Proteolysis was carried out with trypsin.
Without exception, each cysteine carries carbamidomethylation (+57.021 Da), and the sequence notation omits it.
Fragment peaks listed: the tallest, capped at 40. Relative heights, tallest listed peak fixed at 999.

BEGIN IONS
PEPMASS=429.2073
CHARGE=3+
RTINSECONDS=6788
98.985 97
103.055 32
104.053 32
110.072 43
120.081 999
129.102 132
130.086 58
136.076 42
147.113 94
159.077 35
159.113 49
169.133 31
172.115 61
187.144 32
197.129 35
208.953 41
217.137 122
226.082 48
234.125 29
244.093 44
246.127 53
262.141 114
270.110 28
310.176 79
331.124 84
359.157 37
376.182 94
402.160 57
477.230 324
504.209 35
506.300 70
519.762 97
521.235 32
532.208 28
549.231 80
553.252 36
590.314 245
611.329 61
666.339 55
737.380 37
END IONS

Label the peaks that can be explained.
y1	147.113
y2	262.141
y3	376.182
y4	477.230
y5	590.314
y6	737.380
b2	159.077
b4	402.160
b5	549.231
y1-H2O	129.102
y1-NH3	130.086
y3-NH3	359.157
b3-H2O	270.110
b5-NH3	532.208
a5	521.235
internal EN-H2O	226.082
internal EN	244.093
internal SEN	331.124
F immonium	120.081

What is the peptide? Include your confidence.
ASENFFITNDK
Estimated probability: 99%

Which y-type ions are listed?
y1, y2, y3, y4, y5 and y6.